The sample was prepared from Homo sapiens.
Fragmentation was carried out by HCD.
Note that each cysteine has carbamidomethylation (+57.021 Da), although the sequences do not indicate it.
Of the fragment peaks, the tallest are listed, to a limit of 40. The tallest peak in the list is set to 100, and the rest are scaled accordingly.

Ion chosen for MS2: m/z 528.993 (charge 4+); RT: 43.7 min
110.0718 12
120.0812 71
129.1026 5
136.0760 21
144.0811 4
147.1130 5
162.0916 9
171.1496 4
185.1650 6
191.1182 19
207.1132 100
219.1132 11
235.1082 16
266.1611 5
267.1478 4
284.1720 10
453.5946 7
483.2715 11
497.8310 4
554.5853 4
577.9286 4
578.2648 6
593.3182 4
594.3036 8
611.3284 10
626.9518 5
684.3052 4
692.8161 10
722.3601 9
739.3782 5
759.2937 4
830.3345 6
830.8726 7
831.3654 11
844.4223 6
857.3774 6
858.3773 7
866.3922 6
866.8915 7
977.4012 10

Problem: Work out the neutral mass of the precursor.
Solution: 2111.943 Da. Working: subtract the proton mass 1.00728 from the m/z, then multiply by 4.

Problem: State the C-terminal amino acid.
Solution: K, lysine.

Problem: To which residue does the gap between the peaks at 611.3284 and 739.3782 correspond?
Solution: The gap comes to 128.0498. The residue that fits is glutamine (Q), residue mass 128.0586.

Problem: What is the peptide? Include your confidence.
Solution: SFFAFEHSEEYQQAQHK
Conf.: 99%
Alternatives: none close

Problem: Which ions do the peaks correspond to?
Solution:
| m/z | ion |
|---|---|
| 110.0718 | imm. H |
| 120.0812 | imm. F |
| 129.1026 | y1-H2O |
| 136.0760 | imm. Y |
| 147.1130 | y1 |
| 191.1182 | int. FA-CO |
| 207.1132 | a2 |
| 219.1132 | int. FA |
| 235.1082 | b2 |
| 266.1611 | y2-H2O |
| 267.1478 | y2-NH3 |
| 284.1720 | y2 |
| 483.2715 | y4 |
| 577.9286 | y14 3+ |
| 578.2648 | y14 3+ isotope |
| 594.3036 | y5-NH3 |
| 611.3284 | y5 |
| 626.9518 | y15 3+ |
| 684.3052 | y11-NH3 2+ |
| 692.8161 | y11 2+ |
| 722.3601 | y6-NH3 |
| 739.3782 | y6 |
| 830.8726 | y13 2+ |
| 857.3774 | y14-H2O 2+ |
| 866.3922 | b7 |

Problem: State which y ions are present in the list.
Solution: y1, y2, y4, y5, y6, y11, y13, y14 and y15.

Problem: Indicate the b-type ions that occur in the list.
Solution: b2 and b7.

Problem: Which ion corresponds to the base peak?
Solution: The ion a2 accounts for m/z 207.1132: the first 2 residues (SF), charge 1+, minus CO.